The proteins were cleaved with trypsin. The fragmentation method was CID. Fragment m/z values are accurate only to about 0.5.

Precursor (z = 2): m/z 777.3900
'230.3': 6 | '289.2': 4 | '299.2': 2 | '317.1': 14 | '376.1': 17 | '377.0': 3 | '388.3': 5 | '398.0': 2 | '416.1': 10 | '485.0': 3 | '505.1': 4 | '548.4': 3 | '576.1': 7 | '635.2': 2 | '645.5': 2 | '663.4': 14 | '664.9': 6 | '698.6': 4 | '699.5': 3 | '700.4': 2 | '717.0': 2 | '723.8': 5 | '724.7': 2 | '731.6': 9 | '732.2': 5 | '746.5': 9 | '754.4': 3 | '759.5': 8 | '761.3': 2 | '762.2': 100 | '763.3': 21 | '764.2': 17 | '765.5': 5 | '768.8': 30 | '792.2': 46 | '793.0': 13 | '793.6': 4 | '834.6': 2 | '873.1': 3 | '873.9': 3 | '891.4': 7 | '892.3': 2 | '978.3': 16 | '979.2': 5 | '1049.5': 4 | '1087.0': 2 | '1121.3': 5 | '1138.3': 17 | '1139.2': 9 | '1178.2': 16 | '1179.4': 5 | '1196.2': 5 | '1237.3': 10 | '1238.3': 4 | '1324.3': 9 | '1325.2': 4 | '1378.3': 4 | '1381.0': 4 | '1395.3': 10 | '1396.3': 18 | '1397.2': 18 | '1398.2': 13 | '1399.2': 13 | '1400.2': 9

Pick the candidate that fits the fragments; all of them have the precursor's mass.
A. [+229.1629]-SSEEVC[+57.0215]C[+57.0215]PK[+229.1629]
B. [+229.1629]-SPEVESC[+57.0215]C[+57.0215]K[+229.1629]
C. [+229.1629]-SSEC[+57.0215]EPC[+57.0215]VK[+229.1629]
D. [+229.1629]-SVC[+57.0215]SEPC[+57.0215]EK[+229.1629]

D, i.e. [+229.1629]-SVC[+57.0215]SEPC[+57.0215]EK[+229.1629]. Ion types: b and y; matched: 8 for A, 4 for B, 7 for C and 15 for D.

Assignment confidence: 0.99
Ions assigned: y1 +K[+229.1629] 376.1; y2 +E 505.1; y4 +PC[+57.0215] 762.2; y5 +E 891.4; y6 +S 978.3; y7 +C[+57.0215] 1138.3; y8 +V 1237.3; b1 +[+229.1629]-S 317.1; b2 +V 416.1; b3 +C[+57.0215] 576.1; b4 +S 663.4; b5 +E 792.2; y7-NH3 1121.3; b2-H2O 398.0; a4 635.2; y1 13C 377.0; y4 13C 763.3; y5 13C 892.3; y6 13C 979.2; y7 13C 1139.2; y8 13C 1238.3